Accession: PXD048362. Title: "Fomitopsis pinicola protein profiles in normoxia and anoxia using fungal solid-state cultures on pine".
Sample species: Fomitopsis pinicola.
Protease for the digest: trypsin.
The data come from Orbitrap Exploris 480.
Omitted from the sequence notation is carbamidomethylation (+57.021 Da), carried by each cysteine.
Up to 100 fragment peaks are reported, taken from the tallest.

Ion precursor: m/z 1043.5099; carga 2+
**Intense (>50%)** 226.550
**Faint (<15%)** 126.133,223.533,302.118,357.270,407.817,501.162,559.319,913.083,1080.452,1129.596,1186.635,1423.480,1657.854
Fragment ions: 559.319 is y7 | 1129.596 is y13 | 1186.635 is y14
Best candidate: GAPGMPEM[+15.9949]LGPTGALMGAGLGGK (35%) / GAPGM[+15.9949]PEMLGPTGALMGAGLGGK (25%) / another sequence or form (40%)
Measured neutral mass: 2085.005 Da